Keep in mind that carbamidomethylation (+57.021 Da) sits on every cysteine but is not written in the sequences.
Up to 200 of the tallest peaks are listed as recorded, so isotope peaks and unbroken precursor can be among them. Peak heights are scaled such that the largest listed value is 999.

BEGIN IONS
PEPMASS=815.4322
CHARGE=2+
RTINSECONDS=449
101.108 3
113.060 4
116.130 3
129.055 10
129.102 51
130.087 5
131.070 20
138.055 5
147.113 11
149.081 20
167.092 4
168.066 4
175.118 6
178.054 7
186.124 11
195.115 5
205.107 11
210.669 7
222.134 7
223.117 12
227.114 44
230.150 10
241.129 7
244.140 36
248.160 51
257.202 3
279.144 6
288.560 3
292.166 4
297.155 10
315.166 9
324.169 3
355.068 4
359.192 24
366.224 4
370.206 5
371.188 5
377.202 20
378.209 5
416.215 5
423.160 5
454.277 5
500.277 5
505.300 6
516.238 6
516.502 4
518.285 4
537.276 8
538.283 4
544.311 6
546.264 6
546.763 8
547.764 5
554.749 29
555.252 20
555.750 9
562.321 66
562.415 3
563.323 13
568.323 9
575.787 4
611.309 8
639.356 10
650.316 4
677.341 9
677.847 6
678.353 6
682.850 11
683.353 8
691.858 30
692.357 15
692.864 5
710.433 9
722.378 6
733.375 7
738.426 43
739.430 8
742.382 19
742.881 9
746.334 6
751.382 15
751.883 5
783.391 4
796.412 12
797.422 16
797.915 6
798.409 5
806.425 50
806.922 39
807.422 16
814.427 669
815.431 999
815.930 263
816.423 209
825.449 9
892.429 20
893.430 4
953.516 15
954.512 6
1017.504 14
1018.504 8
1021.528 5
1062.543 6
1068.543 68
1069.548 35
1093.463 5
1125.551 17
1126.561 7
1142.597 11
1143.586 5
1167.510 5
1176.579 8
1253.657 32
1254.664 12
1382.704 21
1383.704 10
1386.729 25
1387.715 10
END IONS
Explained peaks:
y1 +K: 147.113
y2 +T: 248.160
y3 +E: 377.202
y4 +K: 505.300
y5 +G: 562.321
y6 +D: 677.341
y8 +SQ: 892.429
y10 +AV: 1062.543
y11 +N: 1176.579
y13 +PL: 1386.729
b2 +SR: 244.140
b4 +PL: 454.277
b5 +N: 568.323
b6 +A: 639.356
b7 +V: 738.426
b8 +S: 825.449
b9 +Q: 953.516
b10 +D: 1068.543
b11 +G: 1125.551
b12 +K: 1253.657
b13 +E: 1382.704
b13(2+): 691.858
b14(2+) +T: 742.382
y1-H2O: 129.102
y1-NH3: 130.087
y2-H2O: 230.150
y3-H2O: 359.192
y5-H2O: 544.311
b2-NH3: 227.114
b3-NH3: 324.169
b13-H2O(2+): 682.850
b14-H2O(2+): 733.375
a7: 710.433
precursor-H2O(2+): 806.425
precursor(2+): 815.431
internal GK: 186.124
internal VSQ-H2O: 297.155
internal VSQ: 315.166
internal GKET: 416.215
K immonium: 101.108
y3 13C: 378.209
y5 13C: 563.323
b13-H2O(2+) 13C: 683.353
b13(2+) 13C: 692.357
b13(2+) 13C2: 692.864
b7 13C: 739.430
b14(2+) 13C: 742.881
precursor-H2O(2+) 13C: 806.922
precursor-H2O(2+) 13C2: 807.422
precursor(2+) 13C: 815.930
y8 13C: 893.430
b9 13C: 954.512
b10 13C: 1069.548
b11 13C: 1126.561
b12 13C: 1254.664
b13 13C: 1383.704
Match: SRPLNAVSQDGKETK
ID confidence: 0.99
Modifications: none
Formula: C67H116N22O25
Calculated monoisotopic mass: 1628.8482 Da
Mass error: +1.0 ppm
Explained intensity: 63%
Neutral mass: 1628.850 Da
Order not shown by the fragments: S1-R2, P3-L4

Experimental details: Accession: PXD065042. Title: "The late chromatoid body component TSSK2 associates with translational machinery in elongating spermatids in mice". Species: Mus musculus. Experimental condition: strain: C57BL/6; material: testis lysate; treatment: anti-TSSK2 immunoprecipitation; extract: co-immunoprecipitation on Protein G beads. Proteins were subjected to digestion with trypsin. These are HCD spectra acquired on Q Exactive HF.